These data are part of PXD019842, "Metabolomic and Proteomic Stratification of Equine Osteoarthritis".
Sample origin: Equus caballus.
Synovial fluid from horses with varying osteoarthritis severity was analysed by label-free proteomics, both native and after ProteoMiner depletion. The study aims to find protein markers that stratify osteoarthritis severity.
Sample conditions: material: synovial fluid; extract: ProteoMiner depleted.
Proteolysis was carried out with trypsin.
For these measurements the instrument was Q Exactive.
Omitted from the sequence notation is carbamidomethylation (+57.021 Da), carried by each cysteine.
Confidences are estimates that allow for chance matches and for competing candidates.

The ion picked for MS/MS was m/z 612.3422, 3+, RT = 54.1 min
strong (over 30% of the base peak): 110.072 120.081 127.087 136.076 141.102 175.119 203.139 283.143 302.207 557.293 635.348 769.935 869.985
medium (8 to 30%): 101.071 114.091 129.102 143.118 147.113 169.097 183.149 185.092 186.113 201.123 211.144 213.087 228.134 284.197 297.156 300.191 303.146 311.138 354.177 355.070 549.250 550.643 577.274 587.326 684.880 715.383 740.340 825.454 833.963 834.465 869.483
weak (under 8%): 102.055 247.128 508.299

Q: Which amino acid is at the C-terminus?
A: Arginine, R.

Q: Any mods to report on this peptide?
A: No modification to report.

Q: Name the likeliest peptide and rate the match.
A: PAQGIVTTLENVSPPRR
Confidence in the match: 0.99

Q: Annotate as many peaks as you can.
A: 175.119 y1, 635.348 y11++, 684.880 y12++, 769.935 y14++, 833.963 y15++, 869.483 y16++, 169.097 b2, 297.156 b3, 354.177 b4, 508.299 y4-NH3, 141.102 a2, 101.071 imm Q, 102.055 imm E, 834.465 y15++ 13C, 869.985 y16++ 13C

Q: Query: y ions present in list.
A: y1, y11, y12, y14, y15 and y16.

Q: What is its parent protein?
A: Fibronectin (FN1, Q28377), residues 1894 to 1910.